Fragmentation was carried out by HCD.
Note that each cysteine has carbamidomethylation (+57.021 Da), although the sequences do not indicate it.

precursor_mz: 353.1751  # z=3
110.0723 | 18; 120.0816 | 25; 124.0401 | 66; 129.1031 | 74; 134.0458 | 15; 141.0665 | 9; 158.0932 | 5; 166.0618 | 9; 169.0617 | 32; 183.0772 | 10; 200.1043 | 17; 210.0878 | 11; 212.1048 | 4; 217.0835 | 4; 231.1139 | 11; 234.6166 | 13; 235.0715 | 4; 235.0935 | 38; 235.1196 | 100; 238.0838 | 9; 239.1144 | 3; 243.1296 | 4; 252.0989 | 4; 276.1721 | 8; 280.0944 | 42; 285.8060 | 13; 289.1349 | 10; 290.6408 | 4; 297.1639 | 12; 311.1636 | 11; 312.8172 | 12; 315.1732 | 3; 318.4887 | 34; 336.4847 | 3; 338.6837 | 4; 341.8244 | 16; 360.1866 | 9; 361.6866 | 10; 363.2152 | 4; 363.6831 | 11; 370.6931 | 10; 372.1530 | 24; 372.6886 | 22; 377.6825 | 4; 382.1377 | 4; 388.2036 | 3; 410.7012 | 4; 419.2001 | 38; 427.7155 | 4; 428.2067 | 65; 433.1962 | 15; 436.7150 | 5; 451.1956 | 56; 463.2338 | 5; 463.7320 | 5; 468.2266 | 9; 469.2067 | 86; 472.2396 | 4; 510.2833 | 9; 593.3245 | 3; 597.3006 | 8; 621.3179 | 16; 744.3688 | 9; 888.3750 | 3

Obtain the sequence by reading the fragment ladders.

The precursor is at m/z 353.1751, its charge is 3+, and its neutral mass is 1056.503 Da.

With water plus a proton (19.018) as the starting point, the y ladder from the C-terminus reads:
y1 134.0458: +115.0280 = D
y2 235.0935: +101.0477 = T
y3 372.1530: +137.0595 = H
y4 469.2067: +97.0537 = P
y5 597.3006: +128.0939 = K
y6 744.3688: +147.0682 = F
From the end of the y ladder to the whole peptide (MH+): 313.14 = a gap, not read here

These singly charged ions give only part of the sequence: [313.14 Da]FKPHTD.

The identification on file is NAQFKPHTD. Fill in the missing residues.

- NAQ: calculated 313.139, observed 313.14
Its calculated mass is 1056.499 Da, and the precursor gives 1056.503.

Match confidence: confident
Annotated peaks: {"134.0458": "y1", "235.0935": "y2", "372.1530": "y3", "469.2067": "y4", "597.3006": "y5", "744.3688": "y6", "372.6886": "y6 2+", "436.7150": "y7 2+", "472.2396": "y8 2+", "217.0835": "y2-H2O", "451.1956": "y4-H2O", "290.6408": "y5-NH3 2+", "363.6831": "y6-H2O 2+", "427.7155": "y7-H2O 2+", "428.2067": "y7-NH3 2+", "463.2338": "y8-H2O 2+", "169.0617": "b2-NH3", "158.0932": "a2", "363.2152": "int(KPH)", "510.2833": "int(FKPH)", "110.0723": "H immonium", "120.0816": "F immonium", "463.7320": "y8-H2O 2+ isotope"}